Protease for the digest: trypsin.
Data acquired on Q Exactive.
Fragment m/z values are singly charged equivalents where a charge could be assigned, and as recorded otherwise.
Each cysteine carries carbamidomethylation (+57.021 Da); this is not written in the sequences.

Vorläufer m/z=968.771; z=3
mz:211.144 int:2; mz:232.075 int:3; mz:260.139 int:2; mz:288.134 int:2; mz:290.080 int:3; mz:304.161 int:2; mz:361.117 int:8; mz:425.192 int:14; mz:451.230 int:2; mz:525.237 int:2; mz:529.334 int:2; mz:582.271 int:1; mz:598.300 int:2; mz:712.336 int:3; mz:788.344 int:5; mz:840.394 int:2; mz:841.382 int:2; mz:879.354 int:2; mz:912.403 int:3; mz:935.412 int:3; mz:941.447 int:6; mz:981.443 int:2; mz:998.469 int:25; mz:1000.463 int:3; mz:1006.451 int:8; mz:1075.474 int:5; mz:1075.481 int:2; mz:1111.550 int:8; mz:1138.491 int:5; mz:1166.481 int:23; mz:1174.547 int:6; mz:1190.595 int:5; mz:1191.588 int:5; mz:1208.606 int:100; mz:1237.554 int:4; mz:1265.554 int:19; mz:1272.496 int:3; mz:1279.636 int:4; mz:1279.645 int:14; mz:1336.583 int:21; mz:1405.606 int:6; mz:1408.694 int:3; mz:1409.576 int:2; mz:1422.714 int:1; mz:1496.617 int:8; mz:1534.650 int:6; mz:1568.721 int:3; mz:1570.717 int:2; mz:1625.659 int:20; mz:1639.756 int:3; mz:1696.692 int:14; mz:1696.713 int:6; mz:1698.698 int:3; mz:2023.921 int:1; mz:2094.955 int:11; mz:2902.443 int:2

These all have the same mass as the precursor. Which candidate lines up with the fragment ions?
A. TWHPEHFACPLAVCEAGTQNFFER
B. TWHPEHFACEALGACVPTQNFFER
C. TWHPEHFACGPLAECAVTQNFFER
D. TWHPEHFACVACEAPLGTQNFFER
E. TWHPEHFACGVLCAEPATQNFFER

D; TWHPEHFACVACEAPLGTQNFFER. b and y ions matched to peaks: 13 for A, 12 for B, 13 for C, 24 for D and 12 for E.

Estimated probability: 0.99
What each peak is: 304.16 is y2 +ER | 451.23 is y3 +F | 598.30 is y4 +F | 712.34 is y5 +N | 840.39 is y6 +Q | 941.45 is y7 +T | 998.47 is y8 +G | 1111.55 is y9 +L | 1208.61 is y10 +P | 1279.65 is y11 +A | 1408.69 is y12 +E | 1568.72 is y13 +C | 1639.76 is y14 +A | 288.13 is b2 +TW | 425.19 is b3 +H | 788.34 is b6 +PEH | 935.41 is b7 +F | 1006.45 is b8 +A | 1166.48 is b9 +C | 1265.55 is b10 +V | 1336.58 is b11 +A | 1496.62 is b12 +C | 1625.66 is b13 +E | 1696.69 is b14 +A | 981.44 is y8-NH3 | 1190.60 is y10-H2O | 1191.59 is y10-NH3 | 260.14 is a2 | 1138.49 is a9 | 1237.55 is a10 | 211.14 is internal-PL | 232.08 is internal-AC | 290.08 is internal-CE | 361.12 is internal-ACE